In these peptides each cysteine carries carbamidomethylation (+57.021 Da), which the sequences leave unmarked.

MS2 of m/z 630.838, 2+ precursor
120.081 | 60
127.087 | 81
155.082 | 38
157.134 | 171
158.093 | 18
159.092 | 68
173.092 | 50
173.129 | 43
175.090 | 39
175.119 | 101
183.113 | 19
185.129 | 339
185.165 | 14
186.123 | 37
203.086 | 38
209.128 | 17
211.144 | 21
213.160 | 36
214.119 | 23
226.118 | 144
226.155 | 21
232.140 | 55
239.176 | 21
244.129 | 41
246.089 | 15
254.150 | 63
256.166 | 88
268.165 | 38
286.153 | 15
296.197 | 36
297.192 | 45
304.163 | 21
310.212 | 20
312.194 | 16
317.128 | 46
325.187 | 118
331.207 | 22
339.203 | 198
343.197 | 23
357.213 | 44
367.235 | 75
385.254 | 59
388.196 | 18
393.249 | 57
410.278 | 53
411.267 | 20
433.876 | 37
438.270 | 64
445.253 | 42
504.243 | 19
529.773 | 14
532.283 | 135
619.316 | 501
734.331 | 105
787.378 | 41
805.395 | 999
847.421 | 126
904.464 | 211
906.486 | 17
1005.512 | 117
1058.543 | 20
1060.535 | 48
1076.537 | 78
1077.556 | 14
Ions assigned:
y1	175.119
y2	232.140
y3	331.207
y4	445.253
y5	532.283
y6	619.316
y7	805.395
y8	904.464
y9	1005.512
b2	185.129
b3	256.166
b4	357.213
y1-NH3	158.093
y7-H2O	787.378
y10-H2O	1058.543
y10-H2O++	529.773
b4-H2O	339.203
b5-H2O	438.270
a2	157.134
int(AT-H2O)	155.082
int(AT)	173.092
int(NV-CO)	186.123
int(NV)	214.119
int(AAT-H2O)	226.118
int(AAT)	244.129
int(VW)	286.153
int(AATV)	343.197
imm W	159.092
Sequences that fit: {"LAATVWSSNVGR": "99%"}
Formula: C55H89N17O17; Monoisotopic mass: 1259.6622 Da; Matched intensity: 70%; Backbone bonds with an ion: 10 of 11; Organism: Homo sapiens; Observed mass: 1259.661 Da; Residues the ladder does not order: L1-A2

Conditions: Organism(s): Homo sapiens. Frag. method: HCD.